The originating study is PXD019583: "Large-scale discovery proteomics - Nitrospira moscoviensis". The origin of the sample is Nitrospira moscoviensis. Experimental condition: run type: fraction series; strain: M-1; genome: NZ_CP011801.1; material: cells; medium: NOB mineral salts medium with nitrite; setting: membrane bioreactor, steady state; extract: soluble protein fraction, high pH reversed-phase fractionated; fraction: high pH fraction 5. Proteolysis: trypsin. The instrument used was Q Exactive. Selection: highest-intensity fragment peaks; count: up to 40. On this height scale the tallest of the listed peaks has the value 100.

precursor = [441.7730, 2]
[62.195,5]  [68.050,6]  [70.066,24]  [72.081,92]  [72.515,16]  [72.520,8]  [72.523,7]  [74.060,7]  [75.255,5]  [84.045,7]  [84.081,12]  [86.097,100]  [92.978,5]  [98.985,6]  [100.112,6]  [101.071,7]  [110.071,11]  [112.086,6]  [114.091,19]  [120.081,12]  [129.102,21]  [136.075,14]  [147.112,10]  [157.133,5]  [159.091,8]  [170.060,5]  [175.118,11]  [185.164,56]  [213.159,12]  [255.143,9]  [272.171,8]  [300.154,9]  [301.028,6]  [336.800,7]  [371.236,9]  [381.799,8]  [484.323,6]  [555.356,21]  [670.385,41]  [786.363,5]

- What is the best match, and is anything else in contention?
  VLDAIVPR
Match probability: 99%

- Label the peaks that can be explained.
  - 70.066: Imm-P
- 72.081: Imm-V
- 86.097: Imm-L/I
- 112.086: Imm-R-NH3
- 175.118: y1
- 185.164: a2
- 213.159: b2
- 255.143: y2-NH3
- 272.171: y2
- 300.154: internal-LDA
- 371.236: y3
- 484.323: y4
- 555.356: y5
- 670.385: y6

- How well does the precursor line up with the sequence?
  m/z (calc) = 441.7740; error = -2.3 ppm.